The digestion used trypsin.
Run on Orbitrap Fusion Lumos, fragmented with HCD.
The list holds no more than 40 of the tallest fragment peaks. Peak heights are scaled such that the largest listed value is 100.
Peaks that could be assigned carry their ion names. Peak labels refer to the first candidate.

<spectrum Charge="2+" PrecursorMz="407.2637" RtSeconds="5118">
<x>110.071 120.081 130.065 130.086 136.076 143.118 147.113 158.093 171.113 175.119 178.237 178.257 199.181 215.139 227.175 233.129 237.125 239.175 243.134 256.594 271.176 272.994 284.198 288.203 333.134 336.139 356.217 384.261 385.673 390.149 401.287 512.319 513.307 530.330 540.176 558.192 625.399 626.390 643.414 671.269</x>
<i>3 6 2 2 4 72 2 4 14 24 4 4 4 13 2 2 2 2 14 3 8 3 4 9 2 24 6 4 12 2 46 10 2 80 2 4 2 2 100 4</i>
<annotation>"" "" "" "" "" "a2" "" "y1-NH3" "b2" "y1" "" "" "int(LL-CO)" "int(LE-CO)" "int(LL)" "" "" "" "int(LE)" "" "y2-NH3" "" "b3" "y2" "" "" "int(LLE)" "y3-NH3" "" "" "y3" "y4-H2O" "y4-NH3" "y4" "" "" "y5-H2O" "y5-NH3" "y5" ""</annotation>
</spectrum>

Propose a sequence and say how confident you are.
GLLELLR
Match confidence: 0.99

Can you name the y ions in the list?
y1, y2, y3, y4 and y5.

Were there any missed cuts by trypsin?
None were missed.

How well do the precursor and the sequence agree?
From the calculated m/z, 407.2633, an error of +1.1 ppm follows.

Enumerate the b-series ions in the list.
b2 and b3.